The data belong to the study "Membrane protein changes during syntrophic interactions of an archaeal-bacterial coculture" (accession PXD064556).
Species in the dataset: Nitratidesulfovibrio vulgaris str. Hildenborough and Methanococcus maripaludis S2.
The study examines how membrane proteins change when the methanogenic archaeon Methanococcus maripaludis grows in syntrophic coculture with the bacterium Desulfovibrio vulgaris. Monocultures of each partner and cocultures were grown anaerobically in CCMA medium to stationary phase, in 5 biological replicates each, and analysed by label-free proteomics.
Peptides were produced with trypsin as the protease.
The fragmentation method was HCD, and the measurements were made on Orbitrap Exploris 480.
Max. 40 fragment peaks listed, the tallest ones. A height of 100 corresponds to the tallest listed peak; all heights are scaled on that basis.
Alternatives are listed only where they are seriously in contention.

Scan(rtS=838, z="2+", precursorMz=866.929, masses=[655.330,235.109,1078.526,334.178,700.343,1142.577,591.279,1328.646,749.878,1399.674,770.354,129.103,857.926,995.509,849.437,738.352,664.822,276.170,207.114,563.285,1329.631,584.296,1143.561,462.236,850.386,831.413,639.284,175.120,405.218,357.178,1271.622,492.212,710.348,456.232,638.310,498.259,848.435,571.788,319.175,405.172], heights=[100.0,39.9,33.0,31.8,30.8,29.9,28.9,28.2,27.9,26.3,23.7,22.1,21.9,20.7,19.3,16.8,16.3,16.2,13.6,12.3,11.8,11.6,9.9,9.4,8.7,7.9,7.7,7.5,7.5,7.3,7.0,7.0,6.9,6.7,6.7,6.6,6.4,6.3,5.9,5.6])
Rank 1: AYVAGEFKPN(deam)AGAHSGR
Certainty: 0.99
Modifications: deamidation on N10; Calculated monoisotopic mass: 1731.8329 Da; Cleavages seen: 13 of 16; Protein: Sulfite reductase, dissimilatory-type subunit alpha (dsvA, P45574); Position in protein: 253-269; Species: Nitratidesulfovibrio vulgaris; Precursor neutral mass: 1731.843 Da; Residues the ladder does not order: K8-P9, G12-A13, S15-G16
Interpreted peaks:
175.120 y(1) +R
319.175 y(3) +SG
456.232 y(4) +H
584.296 y(6) +GA
655.330 y(7) +A
770.354 y(8) +N(deam)
995.509 y(10) +KP
498.259 y(10)^2+
1142.577 y(11) +F
571.788 y(11)^2+
1271.622 y(12) +E
1328.646 y(13) +G
664.822 y(13)^2+
1399.674 y(14) +A
700.343 y(14)^2+
749.878 y(15)^2+ +V
831.413 y(16)^2+ +Y
235.109 b(2) +AY
334.178 b(3) +V
405.218 b(4) +A
462.236 b(5) +G
591.279 b(6) +E
738.352 b(7) +F
1078.526 b(10) +KPN(deam)
638.310 y(7)-NH3
850.386 y(9)-NH3
563.285 y(11)-NH3^2+
848.435 b(8)-H2O
207.114 a(2)
857.926 precursor-H2O^2+
276.170 FK internal
357.178 VAGE internal